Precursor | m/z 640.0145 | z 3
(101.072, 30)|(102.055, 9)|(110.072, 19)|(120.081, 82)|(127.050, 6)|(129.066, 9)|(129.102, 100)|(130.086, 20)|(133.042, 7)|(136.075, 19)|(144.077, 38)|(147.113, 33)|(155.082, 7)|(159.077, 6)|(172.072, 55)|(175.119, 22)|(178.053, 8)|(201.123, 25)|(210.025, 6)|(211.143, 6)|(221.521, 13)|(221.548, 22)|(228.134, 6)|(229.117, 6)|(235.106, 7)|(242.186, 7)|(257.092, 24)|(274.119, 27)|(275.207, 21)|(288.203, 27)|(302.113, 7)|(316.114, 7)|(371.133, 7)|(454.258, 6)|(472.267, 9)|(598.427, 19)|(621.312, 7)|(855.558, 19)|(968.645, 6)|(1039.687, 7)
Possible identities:
1) (+43.01)-QFSSADEAALKEPIIKK | 90%
Molecular formula: C85H140N22O28
Theoretical neutral mass: 1917.0207 Da
Matched intensity: 63%
Organism: Homo sapiens
Observed mass: 1917.022 Da
Matched peaks:
ion	m/z
y1	147.113
y2	275.207
y5	598.427
y7	855.558
y8	968.645
y9	1039.687
b1	172.072
y1-H2O	129.102
y1-NH3	130.086
b2-NH3	302.113
a1	144.077
int SA	159.077
int PI	211.143
int FS	235.106
int LK	242.186
int ADE	316.114
imm. Q	101.072
imm. E	102.055
imm. F	120.081

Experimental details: The origin of the sample is Homo sapiens. Experimental condition: material: colon tissue; method: LC-MS/MS, Q Exactive HF. Enzyme: trypsin. Note that fragmentation was by HCD.